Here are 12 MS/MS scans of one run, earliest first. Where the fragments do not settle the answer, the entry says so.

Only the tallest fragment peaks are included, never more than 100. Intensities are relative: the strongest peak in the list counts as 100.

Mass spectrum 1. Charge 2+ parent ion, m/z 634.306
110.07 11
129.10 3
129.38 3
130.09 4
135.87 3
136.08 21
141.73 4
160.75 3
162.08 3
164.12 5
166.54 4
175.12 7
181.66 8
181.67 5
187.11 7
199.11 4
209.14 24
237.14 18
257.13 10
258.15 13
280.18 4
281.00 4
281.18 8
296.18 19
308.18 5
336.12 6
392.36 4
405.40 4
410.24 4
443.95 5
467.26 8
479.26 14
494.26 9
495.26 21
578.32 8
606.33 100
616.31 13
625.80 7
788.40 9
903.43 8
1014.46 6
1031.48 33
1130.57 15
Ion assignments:
175.12,y1 +R
788.40,y7
903.43,y8 +D
1031.48,y9 +Q
1130.57,y10 +V
237.14,b2 +HV
1014.46,y9-NH3
209.14,a2
625.80,precursor-NH3^2+
110.07,immonium H
Possible identities:
1. HVQDNAEEAVR - 99%
Elemental formula: C51H82N18O20
Monoisotopic mass: 1266.5953 Da
Intensity explained: 29%

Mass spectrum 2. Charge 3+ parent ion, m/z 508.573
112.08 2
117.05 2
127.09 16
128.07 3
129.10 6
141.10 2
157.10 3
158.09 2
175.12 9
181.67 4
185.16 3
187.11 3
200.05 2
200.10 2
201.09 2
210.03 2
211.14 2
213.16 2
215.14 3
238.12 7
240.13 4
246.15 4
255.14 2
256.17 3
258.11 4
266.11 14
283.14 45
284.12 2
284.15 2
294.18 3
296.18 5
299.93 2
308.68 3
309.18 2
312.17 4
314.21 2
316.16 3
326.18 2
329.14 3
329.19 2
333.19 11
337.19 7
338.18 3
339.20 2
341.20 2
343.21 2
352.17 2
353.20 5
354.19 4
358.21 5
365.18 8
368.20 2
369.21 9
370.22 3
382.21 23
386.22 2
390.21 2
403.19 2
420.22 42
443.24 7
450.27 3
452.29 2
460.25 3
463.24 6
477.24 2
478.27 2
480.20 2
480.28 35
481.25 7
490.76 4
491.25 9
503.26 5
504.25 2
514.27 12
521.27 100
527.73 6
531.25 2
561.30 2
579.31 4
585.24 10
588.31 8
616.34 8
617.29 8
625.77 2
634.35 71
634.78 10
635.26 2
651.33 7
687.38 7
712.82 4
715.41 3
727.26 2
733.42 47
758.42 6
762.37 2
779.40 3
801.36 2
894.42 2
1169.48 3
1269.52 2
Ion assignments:
175.12,y1 +R
329.19,y3 +PG
386.22,y4 +G
443.24,y5 +G
514.27,y6 +A
651.33,y7 +H
779.40,y8 +Q
390.21,y8^2+
894.42,y9 +D
527.73,y10^2+ +C[Carbamidomethyl]
1169.48,y11 +D
585.24,y11^2+
634.78,y12^2+ +V
712.82,y14^2+ +GV
157.10,b2 +VG
256.17,b3 +V
158.09,y1-NH3
368.20,y4-H2O
762.37,y8-NH3
625.77,y12-H2O^2+
129.10,a2
Possible identities:
1. VGVVDC[Carbamidomethyl]DQHAGGPGR - 90%
Elemental formula: C61H98N22O22S
Monoisotopic mass: 1522.6947 Da
Intensity explained: 13%
Probable co-eluting peptide: AGEAVQDVAR (2+, m/z 508.26): y2 246.15, b3 258.11, b4 329.14, y4 460.25, y5 588.31, y6 687.38, y7 758.42

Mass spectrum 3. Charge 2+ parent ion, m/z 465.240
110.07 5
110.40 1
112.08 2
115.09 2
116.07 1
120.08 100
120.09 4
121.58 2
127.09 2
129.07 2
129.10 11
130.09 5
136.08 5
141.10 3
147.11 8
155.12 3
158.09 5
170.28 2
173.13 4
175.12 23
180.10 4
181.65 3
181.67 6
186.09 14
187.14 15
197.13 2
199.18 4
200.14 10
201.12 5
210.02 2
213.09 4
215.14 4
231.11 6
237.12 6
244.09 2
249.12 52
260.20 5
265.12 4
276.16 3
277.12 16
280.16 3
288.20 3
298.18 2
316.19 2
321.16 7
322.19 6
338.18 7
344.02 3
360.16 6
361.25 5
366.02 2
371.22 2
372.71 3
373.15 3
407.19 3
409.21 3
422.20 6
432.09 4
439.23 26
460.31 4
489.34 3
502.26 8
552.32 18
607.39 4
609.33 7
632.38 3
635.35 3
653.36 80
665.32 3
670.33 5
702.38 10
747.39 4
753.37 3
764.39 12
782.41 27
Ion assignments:
175.12,y1 +R
338.18,y2 +Y
439.23,y3 +T
552.32,y4 +I
653.36,y5 +T
782.41,y6 +E
277.12,b2 +FE
158.09,y1-NH3
321.16,y2-NH3
422.20,y3-NH3
635.35,y5-H2O
764.39,y6-H2O
360.16,b3-H2O
249.12,a2
187.14,TI-CO internal
197.13,TI-H2O internal
215.14,TI internal
237.12,TY-CO internal
265.12,TY internal
298.18,TIT-H2O internal
316.19,TIT internal
120.08,immonium F
136.08,immonium Y
Possible identities:
1. FETITYR - 99%
Elemental formula: C43H64N10O13
Monoisotopic mass: 928.4654 Da
Intensity explained: 66%

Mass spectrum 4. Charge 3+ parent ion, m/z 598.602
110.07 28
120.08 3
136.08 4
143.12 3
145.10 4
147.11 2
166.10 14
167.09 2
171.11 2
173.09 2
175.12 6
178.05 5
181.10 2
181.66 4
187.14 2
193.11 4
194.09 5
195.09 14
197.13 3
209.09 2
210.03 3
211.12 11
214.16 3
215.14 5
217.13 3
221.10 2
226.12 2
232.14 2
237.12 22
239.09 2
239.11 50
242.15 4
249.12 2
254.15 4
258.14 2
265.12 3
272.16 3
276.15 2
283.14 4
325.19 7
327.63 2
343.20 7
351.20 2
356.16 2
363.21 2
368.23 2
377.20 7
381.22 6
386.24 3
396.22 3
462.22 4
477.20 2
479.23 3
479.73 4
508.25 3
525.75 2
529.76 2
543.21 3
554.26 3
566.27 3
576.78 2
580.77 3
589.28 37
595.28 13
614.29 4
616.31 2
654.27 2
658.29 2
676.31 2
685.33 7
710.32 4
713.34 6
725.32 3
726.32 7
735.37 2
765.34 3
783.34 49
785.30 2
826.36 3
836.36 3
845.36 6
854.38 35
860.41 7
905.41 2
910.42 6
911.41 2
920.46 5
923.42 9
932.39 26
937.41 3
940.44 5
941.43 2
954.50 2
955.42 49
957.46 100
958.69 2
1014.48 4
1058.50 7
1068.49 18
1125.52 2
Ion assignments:
175.12,y1 +R
232.14,y2 +G
181.10,y3^2+ +E
595.28,y5 +YA
710.32,y6 +D
910.42,y8 +SI
654.27,b5
327.63,b5^2+
785.30,b6 +M
477.20,b8-H2O^2+
110.07,immonium H
136.08,immonium Y
Possible identities:
1. YHTDHMVSIDYAEGR - 80%
2. YTHDHMVSIDYAEGR - 10%
Probable co-eluting peptide: TYSC[Carbamidomethyl]AYFER (2+, m/z 598.76): b2 265.12, y4 614.29, y5 685.33, y6 845.36, y7 932.39

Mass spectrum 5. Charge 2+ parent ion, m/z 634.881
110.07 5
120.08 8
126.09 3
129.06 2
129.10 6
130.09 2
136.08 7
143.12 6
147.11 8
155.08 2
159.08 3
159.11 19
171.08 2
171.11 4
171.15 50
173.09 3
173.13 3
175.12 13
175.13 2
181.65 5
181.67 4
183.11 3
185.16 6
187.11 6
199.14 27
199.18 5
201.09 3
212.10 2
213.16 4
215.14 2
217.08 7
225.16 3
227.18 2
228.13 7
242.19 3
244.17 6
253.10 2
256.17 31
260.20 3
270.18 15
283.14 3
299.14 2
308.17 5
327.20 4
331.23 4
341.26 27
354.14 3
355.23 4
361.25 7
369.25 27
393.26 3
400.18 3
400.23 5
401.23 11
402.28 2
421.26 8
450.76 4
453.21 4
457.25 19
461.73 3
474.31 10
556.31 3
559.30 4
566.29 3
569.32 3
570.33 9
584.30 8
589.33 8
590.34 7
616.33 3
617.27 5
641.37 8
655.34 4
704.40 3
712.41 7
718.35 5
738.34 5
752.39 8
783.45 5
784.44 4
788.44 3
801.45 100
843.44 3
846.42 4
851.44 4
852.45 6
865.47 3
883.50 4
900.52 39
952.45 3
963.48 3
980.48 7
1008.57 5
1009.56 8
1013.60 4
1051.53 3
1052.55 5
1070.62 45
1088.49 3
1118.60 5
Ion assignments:
147.11,y1 +K
331.23,y3 +LA
402.28,y4 +A
590.34,y6 +ST
704.40,y7 +N
801.45,y8 +P
401.23,y8^2+
900.52,y9 +V
450.76,y9^2+
1013.60,y10 +I
1070.62,y11 +G
199.14,b2 +VV
256.17,b3 +G
369.25,b4 +I
129.10,y1-H2O
130.09,y1-NH3
171.15,a2
341.26,a4
143.12,GI-CO internal
155.08,TA-H2O internal
171.11,GI internal
173.09,TA internal
185.16,IV-CO internal
212.10,PN internal
213.16,IV internal
270.18,VGI internal
299.14,PNS internal
584.30,PNSTAL internal
Possible identities:
1. VVGIVPNSTALAK - 98%
Elemental formula: C57H101N15O17
Monoisotopic mass: 1267.7500 Da
Intensity explained: 55%

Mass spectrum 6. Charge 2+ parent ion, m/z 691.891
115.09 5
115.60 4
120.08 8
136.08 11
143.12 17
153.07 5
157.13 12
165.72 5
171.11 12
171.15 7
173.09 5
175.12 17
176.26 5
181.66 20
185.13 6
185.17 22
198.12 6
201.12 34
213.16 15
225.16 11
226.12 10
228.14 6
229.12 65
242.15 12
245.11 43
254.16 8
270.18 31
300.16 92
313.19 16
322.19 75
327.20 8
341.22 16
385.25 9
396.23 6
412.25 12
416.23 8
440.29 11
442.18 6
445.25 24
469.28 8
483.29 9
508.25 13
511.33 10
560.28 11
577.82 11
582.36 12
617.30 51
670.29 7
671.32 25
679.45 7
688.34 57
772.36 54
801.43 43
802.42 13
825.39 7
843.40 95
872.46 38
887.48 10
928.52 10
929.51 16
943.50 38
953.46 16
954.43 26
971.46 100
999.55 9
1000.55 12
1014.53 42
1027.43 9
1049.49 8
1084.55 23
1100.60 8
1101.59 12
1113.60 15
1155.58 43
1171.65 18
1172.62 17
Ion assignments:
175.12,y1 +R
445.25,y4 +GNV
560.28,y5 +D
617.30,y6 +G
688.34,y7 +A
801.43,y8 +L
872.46,y9 +A
943.50,y10 +A
1014.53,y11 +A
1113.60,y12 +V
171.11,b2 +GI
270.18,b3 +V
440.29,b5 +VA
511.33,b6 +A
582.36,b7 +A
671.32,y7-NH3
143.12,a2
242.15,VAA internal
313.19,VAAA internal
327.20,AAAL internal
341.22,VVAA internal
Possible identities:
1. GIVVAAALAGDGNVR - 99%
Elemental formula: C59H103N19O19
Monoisotopic mass: 1381.7678 Da
Intensity explained: 32%
Probable co-eluting peptide: VEALQATYADFR (2+, m/z 692.35): b2 229.12, b3 300.16, y2 322.19, y4 508.25, y6 772.36, y7 843.40, y8 971.46, y9 1084.55, y10 1155.58

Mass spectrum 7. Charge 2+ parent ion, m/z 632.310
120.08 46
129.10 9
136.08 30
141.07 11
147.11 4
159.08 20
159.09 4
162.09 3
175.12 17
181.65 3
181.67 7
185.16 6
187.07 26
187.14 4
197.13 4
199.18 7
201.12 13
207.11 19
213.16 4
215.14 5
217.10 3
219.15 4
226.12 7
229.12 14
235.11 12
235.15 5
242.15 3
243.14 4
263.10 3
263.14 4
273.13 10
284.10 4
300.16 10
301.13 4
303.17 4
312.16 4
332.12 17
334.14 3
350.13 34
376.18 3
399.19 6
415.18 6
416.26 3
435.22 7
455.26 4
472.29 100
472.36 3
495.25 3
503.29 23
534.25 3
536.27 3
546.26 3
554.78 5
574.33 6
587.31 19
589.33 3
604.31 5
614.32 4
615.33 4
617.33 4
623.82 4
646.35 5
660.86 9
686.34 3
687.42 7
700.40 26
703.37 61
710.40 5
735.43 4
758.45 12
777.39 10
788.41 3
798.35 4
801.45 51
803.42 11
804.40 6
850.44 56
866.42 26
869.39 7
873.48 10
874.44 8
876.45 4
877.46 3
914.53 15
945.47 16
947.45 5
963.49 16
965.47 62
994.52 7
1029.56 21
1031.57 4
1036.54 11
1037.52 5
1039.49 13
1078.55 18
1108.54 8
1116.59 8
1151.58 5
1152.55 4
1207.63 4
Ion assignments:
175.12,y1 +R
646.35,y6
777.39,y7 +M
963.49,y9 +SV
301.13,b2 +NW
284.10,b2-NH3
273.13,a2
159.09,immonium W
Possible identities:
1. NWSVMAATEVR - 90%
Elemental formula: C54H86N16O17S
Monoisotopic mass: 1262.6078 Da
Intensity explained: 6%
Probable co-eluting peptide: GELDFAESLQR (2+, m/z 632.81): b2 187.07, b3 300.16, y2 303.17, b4 415.18, y3 416.26, y4 503.29, y6 703.37, y7 850.44, y8 965.47, y9 1078.55

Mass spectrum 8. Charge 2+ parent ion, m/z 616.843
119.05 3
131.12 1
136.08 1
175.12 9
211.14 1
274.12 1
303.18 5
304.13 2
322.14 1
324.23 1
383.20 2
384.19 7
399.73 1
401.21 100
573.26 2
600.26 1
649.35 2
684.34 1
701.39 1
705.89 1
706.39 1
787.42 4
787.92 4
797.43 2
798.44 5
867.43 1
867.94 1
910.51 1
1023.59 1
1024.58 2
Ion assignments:
175.12,y1 +R
1024.58,y8
136.08,immonium Y
Possible identities:
1. HAVFYEVLVR - 60%
Probable co-eluting peptide: LPLILSDGHLR (2+, m/z 617.37): b2 211.14, b3 324.23, y6 684.34, y7 797.43, y8 910.51, y9 1023.59

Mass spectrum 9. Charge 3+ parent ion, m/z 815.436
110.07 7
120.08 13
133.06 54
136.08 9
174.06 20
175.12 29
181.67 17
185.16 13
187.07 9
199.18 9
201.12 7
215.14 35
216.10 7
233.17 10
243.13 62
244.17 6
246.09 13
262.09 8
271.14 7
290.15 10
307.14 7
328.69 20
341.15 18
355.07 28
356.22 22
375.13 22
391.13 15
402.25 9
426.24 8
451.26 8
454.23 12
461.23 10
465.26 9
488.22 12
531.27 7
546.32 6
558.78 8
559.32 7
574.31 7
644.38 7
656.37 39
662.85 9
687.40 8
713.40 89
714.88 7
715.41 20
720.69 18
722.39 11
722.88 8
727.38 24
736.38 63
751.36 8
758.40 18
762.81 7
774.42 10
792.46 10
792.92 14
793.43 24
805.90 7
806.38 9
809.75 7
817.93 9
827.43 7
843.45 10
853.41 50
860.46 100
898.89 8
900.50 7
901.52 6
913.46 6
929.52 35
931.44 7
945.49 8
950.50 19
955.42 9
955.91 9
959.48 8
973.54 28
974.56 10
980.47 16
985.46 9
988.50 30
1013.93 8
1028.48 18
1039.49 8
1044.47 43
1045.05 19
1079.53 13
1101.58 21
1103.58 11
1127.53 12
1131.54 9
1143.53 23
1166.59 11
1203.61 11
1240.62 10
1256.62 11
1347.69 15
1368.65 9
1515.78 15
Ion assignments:
175.12,y1 +R
290.15,y2 +D
559.32,y5 +GLV
656.37,y6 +P
328.69,y6^2+
713.40,y7 +G
860.46,y8 +F
973.54,y9 +I
1347.69,y13
1515.78,y15 +PA
758.40,y15^2+
988.50,y19^2+
1045.05,y20^2+ +I
1101.58,y21^2+ +I
243.13,b2 +LE
356.22,b3 +I
792.46,b7
929.52,b8 +H
465.26,b8^2+
736.38,b14^2+
792.92,b15^2+ +I
843.45,y8-NH3
817.93,y16-H2O^2+
662.85,b13-H2O^2+
727.38,b14-H2O^2+
215.14,a2
901.52,a8
201.12,IS internal
216.10,AGS internal
451.26,IISH internal
461.23,SHVH internal
110.07,immonium H
120.08,immonium F
793.43,b15^2+ 13C
Possible identities:
1. LEIISHVHPAGSTEIFGPGLVDR - 99%
Elemental formula: C110H174N30O33
Monoisotopic mass: 2443.2860 Da
Intensity explained: 50%

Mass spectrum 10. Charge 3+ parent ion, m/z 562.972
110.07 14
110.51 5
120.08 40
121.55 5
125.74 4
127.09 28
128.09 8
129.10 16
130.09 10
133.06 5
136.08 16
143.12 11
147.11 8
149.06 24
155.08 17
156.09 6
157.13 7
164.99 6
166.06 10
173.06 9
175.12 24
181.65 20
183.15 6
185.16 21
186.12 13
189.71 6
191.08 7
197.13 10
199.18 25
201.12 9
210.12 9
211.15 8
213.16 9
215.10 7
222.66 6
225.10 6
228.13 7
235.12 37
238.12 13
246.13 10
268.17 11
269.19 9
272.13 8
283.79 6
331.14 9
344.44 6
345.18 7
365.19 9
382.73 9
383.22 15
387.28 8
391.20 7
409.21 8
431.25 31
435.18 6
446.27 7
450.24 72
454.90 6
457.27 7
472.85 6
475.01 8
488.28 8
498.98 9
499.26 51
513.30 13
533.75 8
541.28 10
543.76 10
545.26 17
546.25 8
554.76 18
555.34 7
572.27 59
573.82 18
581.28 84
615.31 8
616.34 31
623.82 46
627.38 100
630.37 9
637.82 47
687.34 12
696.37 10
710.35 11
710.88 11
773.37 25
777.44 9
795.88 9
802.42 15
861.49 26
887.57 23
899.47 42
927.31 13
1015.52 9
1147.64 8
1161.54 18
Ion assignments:
175.12,y1 +R
627.38,y5
382.73,y6^2+ +H
861.49,y7 +P
431.25,y7^2+
573.82,y10^2+ +GID
630.37,y11^2+ +L
155.08,b2 +GP
268.17,b3 +L
541.28,b5 +C[Carbamidomethyl]L
513.30,y4-NH3
127.09,a2
110.07,immonium H
Possible identities:
1. GPLC[Carbamidomethyl]LGIDPHPELLR - 99%
Elemental formula: C75H123N21O21S
Monoisotopic mass: 1685.8923 Da
Intensity explained: 20%

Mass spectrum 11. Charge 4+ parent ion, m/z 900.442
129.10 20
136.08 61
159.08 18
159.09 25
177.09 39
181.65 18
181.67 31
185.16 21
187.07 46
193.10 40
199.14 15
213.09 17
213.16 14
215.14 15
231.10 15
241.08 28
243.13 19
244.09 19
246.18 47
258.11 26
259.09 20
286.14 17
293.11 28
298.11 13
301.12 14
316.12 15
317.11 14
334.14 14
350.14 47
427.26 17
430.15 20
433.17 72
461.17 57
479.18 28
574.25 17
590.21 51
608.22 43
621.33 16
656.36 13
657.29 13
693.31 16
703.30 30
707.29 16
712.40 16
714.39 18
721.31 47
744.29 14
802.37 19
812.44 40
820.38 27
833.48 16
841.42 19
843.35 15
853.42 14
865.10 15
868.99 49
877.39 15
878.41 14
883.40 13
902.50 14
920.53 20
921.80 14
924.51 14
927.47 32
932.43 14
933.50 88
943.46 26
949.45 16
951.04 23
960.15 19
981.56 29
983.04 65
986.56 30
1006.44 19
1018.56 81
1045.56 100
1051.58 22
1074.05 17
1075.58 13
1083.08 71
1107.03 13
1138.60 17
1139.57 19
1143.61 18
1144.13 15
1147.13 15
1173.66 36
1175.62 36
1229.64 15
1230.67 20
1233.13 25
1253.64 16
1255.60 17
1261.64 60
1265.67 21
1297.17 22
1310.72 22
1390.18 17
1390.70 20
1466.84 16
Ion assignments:
246.18,y2 +VK
621.33,y5 +IM[Oxidation]D
833.48,y7 +LV
1045.56,y9 +PD
1173.66,y10 +K
1310.72,y11 +H
712.40,y12^2+ +L
812.44,y14^2+ +AE
868.99,y15^2+ +L
933.50,y16^2+ +E
983.04,y17^2+ +V
1018.56,y18^2+ +A
1083.08,y19^2+ +E
1147.13,y20^2+ +Q
1175.62,y21^2+ +G
1233.13,y22^2+ +D
1261.64,y23^2+ +G
841.42,y23^3+
1297.17,y24^2+ +A
865.10,y24^3+
1390.18,y26^2+ +GE
960.15,y27^3+ +V
259.09,b2 +EE
316.12,b3 +G
479.18,b4 +Y
608.22,b5 +E
721.31,b6 +I
820.38,b7 +V
877.39,b8 +G
1006.44,b9 +E
129.10,y1-H2O
981.56,y9-CH4SO
924.51,y16-H2O^2+
951.04,y17-CH4SO^2+
986.56,y18-CH4SO^2+
1138.60,y20-NH3^2+
1143.61,y21-CH4SO^2+
1229.64,y23-CH4SO^2+
241.08,b2-H2O
298.11,b3-H2O
461.17,b4-H2O
590.21,b5-H2O
703.30,b6-H2O
802.37,b7-H2O
231.10,a2
159.08,EG-CO internal
185.16,IV-CO internal
187.07,EG internal
213.09,PD internal
213.16,IV internal
215.14,EI-CO internal
243.13,EI internal
244.09,AGD internal
258.11,QE internal
286.14,VGE internal
293.11,YE internal
301.12,DGQ internal
350.14,EGY internal
427.26,LAEL internal
430.15,DGQE internal
136.08,immonium Y
Possible identities:
1. EEGYEIVGEAGDGQEAVELAELHKPDLVIM[Oxidation]DVK - 99%
Elemental formula: C156H248N38O57S
Monoisotopic mass: 3597.7396 Da
Intensity explained: 71%

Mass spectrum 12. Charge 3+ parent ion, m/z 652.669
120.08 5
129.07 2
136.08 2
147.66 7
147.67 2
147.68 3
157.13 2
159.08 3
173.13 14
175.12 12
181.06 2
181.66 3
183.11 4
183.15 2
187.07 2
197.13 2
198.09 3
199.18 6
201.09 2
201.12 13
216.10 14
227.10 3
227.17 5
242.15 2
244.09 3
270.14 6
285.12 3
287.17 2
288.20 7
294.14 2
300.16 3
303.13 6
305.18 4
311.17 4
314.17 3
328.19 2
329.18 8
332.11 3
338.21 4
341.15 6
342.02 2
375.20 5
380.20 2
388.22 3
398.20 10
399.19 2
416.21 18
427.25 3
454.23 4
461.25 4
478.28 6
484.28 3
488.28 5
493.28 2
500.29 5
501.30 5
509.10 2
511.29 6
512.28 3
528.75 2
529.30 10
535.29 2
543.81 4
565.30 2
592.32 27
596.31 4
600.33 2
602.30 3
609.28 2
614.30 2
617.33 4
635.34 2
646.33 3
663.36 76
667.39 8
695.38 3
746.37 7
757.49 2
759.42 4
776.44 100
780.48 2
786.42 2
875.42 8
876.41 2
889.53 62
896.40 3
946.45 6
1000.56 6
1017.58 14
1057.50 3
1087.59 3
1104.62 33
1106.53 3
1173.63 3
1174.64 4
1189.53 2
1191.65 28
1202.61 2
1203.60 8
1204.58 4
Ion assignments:
175.12,y1 +R
375.20,y3 +AE
488.28,y4 +L
617.33,y5 +E
746.37,y6 +E
875.42,y7 +E
946.45,y8 +A
1189.53,y10 +DQ
227.17,b2 +LL
427.25,b4 +AE
300.16,y5-H2O^2+
528.75,y9-H2O^2+
199.18,a2
Possible identities:
1. LLAELGGIDQAEEELAER - 90%
Elemental formula: C83H138N22O32
Monoisotopic mass: 1954.9848 Da
Intensity explained: 9%

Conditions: The sample was prepared from Mycobacterium tuberculosis H37Rv. The study uses induction of the ribosome-stalling toxin VapC4 in Mycobacterium tuberculosis to find newly synthesized proteins and help annotate open reading frames. A vapC4 expression plasmid was induced (or not) with anhydrotetracycline in a parental strain and a vapBC4 deletion strain, and nascent proteins were labelled and enriched. The digesting enzyme was trypsin. Mass spectrometer used: Orbitrap Eclipse.